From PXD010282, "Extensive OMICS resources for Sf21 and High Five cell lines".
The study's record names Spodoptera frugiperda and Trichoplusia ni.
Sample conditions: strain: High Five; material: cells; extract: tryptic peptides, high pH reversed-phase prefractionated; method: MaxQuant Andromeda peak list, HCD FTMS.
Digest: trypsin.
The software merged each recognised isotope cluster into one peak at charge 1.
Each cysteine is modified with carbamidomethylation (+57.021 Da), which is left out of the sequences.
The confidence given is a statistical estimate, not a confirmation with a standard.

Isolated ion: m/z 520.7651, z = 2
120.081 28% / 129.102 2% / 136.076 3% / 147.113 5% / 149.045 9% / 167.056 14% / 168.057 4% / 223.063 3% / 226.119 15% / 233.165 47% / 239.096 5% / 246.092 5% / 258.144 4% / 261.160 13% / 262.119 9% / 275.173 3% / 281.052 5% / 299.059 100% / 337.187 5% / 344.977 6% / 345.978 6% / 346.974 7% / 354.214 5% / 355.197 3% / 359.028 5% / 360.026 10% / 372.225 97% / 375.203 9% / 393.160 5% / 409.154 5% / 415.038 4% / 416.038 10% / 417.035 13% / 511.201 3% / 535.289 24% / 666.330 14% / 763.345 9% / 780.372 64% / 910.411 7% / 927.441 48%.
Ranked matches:
- IFNMYPQK (99%)
Molecular formula: C49H73N11O12S
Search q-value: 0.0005
Source protein: dihydropyrimidinase (LOC113497922, A0A7E5VYW0)
Location: 398-405
Protein's organism: Trichoplusia ni
Observed mass: 1039.516 Da
Annotated peaks: 120.081 immonium F | 129.102 y1-18 | 136.076 immonium Y | 147.113 y1 | 226.119 int(PQ) | 233.165 a2 | 246.092 int(NM) | 258.144 y2-17 | 261.160 b2 | 262.119 int(FN) | 275.173 y2 | 354.214 y3-18 | 355.197 y3-17 | 372.225 y3 | 375.203 b3 | 393.160 int(FNM) | 409.154 int(NMY) | 535.289 y4 | 666.330 y5 | 763.345 y6-17 | 780.372 y6 | 910.411 y7-17 | 927.441 y7